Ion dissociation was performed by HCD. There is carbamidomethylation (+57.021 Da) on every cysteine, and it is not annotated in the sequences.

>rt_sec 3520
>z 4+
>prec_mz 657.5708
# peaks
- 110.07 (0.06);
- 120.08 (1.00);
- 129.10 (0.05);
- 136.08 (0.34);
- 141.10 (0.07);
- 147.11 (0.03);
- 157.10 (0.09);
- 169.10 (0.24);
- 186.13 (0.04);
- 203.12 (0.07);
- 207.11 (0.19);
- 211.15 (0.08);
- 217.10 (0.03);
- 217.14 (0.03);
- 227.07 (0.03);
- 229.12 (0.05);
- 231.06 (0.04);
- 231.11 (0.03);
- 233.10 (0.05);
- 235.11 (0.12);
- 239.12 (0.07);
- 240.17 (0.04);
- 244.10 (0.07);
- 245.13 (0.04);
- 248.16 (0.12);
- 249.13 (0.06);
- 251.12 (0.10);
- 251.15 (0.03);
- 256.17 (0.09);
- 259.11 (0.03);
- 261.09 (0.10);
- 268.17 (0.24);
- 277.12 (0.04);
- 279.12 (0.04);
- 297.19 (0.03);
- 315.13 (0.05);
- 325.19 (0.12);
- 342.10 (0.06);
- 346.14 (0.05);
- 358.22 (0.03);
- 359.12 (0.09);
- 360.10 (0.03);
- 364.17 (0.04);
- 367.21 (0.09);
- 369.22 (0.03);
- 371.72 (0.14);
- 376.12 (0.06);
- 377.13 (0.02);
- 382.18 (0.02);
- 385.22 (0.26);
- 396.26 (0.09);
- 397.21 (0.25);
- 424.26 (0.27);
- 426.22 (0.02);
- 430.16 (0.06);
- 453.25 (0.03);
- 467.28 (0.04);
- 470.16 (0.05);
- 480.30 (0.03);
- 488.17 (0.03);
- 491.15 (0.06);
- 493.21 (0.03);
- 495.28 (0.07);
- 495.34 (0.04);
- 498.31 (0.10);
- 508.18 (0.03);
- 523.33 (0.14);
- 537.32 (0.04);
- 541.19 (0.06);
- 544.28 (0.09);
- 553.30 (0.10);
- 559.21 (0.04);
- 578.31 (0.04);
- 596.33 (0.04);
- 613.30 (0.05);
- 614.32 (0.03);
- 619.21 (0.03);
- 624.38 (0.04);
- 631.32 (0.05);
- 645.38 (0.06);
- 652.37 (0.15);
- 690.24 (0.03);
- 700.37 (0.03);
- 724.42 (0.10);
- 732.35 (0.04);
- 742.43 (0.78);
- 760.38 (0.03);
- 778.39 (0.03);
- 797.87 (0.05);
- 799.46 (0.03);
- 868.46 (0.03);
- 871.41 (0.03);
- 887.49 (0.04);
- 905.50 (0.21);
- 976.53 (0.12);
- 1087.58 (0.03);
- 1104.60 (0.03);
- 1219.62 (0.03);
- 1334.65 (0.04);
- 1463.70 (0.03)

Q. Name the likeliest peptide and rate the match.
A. VGVPAVEFSFMEDDQAYPFLHTK - near certain, 99%

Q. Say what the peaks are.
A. 110.07 imm(H) | 120.08 imm(F) | 129.10 a2+ | 136.08 imm(Y) | 141.10 int(PA-CO) | 147.11 y1+ | 157.10 b2+ | 169.10 int(PA) | 207.11 int(FS-CO) | 217.10 int(FS-H2O) | 217.14 int(PF-CO) | 229.12 int(VE) | 231.06 int(DD) | 233.10 int(ME-CO) | 235.11 int(FS) | 239.12 int(HT) | 244.10 int(DQ) | 245.13 int(PF) | 248.16 y2+ | 249.13 int(EF-CO) | 251.12 int(FM-CO) | 251.15 int(LH) | 256.17 b3+ | 259.11 int(EF-H2O) | 261.09 int(ME) | 268.17 int(VPA) | 277.12 int(EF) | 279.12 int(FM) | 315.13 int(DQA) | 325.19 int(GVPA) | 342.10 int(EDD-H2O) | 358.22 int(PFL) | 359.12 int(DDQ) | 360.10 int(EDD) | 364.17 int(FSF-H2O) | 371.72 y6++ | 376.12 int(MED) | 382.18 int(FSF) | 385.22 y3+ | 396.26 a5+ | 397.21 int(PAVE) | 424.26 b5+ | 430.16 int(DDQA) | 453.25 y7++ | 480.30 y4-H2O+ | 488.17 int(EDDQ) | 491.15 int(MEDD) | 495.28 int(PFLH) | 495.34 a6+ | 498.31 y4+ | 523.33 b6+ | 544.28 y9-NH3++ | 596.33 int(PFLHT) | 624.38 a7+ | 631.32 int(PAVEFS) | 645.38 y5+ | 652.37 b7+ | 724.42 y6-H2O+ | 732.35 y12++ | 742.43 y6+ | 797.87 y13++ | 868.46 b9-H2O+ | 871.41 y14++ | 887.49 y7-H2O+ | 905.50 y7+ | 976.53 y8+ | 1104.60 y9+ | 1219.62 y10+ | 1334.65 y11+ | 1463.70 y12+

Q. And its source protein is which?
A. Transferrin receptor protein 2 (TFR2, Q9UP52), residues 578 to 600.